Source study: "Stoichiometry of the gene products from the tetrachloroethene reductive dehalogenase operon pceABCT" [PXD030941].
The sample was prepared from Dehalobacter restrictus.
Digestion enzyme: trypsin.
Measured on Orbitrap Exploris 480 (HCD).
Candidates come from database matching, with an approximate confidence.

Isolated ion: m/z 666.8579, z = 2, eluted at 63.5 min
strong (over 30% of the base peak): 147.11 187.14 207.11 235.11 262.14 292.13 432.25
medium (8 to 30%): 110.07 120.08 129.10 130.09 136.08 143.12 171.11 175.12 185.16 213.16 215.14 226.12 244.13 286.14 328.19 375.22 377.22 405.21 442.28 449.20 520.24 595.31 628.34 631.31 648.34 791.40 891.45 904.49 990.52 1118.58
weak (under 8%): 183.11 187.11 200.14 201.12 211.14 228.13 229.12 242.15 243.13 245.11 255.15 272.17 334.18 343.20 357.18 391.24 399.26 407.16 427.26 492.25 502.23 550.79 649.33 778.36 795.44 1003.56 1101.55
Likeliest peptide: TIQVLEEEMLK 0.99
Mass error: +0.4 ppm
Intensity explained: 20%
Bonds covered: 7 of 10
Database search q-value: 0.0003
From protein: UvrABC system protein B (uvrB, A0A857DK87)
Residues the ladder does not order: T1-I2, M9-L10
Assigned peaks:
a2 187.14
y1 147.11
y1-H2O 129.10
y9 1118.58
y7 891.45
y5-H2O 631.31
y8 990.52
y1-NH3 130.09
b2 215.14
y5 649.33
b3 343.20
y6 778.36
y9-NH3 1101.55
y9-H2O++ 550.79
y3 391.24
Probably mixed in: VIDVLYGEGLPR, 2+, precursor 665.87. Ions: y1 175.12, b2 213.16, y2 272.17, b3 328.19, b4 427.26, y4 442.28, y6 628.34, y7 791.40, y8 904.49, y9 1003.56